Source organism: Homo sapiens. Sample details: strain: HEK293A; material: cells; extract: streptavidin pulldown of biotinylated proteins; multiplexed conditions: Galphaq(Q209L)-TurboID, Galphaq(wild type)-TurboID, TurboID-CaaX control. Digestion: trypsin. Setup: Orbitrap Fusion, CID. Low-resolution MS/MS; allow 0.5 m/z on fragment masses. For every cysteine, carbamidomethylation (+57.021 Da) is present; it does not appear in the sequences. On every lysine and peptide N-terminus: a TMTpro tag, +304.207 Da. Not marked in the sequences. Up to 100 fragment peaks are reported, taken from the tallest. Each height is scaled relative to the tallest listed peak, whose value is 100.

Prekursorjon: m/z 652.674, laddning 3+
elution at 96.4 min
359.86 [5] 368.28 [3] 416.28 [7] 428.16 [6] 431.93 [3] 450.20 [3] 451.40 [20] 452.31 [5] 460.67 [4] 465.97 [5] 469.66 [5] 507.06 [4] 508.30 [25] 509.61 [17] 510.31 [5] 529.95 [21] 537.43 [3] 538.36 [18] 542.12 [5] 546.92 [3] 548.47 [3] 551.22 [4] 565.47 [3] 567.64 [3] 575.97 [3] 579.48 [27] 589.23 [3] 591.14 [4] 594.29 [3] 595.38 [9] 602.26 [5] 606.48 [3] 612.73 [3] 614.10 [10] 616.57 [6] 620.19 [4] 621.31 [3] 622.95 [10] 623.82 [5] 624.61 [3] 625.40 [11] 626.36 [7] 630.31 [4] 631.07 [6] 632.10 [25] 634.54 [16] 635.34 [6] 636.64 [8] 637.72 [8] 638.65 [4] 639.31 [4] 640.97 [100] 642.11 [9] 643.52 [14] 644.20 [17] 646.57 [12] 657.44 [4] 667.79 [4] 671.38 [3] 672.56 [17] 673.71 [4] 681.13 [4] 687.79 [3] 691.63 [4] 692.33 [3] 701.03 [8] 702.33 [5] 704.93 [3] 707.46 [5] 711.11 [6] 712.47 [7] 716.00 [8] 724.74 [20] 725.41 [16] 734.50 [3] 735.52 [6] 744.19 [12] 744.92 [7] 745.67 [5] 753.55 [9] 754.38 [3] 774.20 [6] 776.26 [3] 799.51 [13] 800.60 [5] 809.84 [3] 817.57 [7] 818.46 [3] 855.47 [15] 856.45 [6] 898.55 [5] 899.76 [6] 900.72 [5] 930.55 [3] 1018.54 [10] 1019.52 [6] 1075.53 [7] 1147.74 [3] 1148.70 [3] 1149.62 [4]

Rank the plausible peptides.
  ATCFAYGQTGSGK - 0.99

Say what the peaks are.
y1 +K at 451.40, y2 +G at 508.30, y3 +S at 595.38, b5 at 855.47, b6 +Y at 1018.54, b7 +G at 1075.53, b7(2+) at 538.36, b11(2+) at 724.74, b10-H2O(2+) at 672.56, b11-H2O(2+) at 716.00, y5 or b12(2+) at 753.55, y1 iso1 at 452.31, b5 iso1 at 856.45, b6 iso1 at 1019.52

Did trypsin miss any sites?
Zero.

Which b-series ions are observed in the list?
b5, b6, b7 and b11.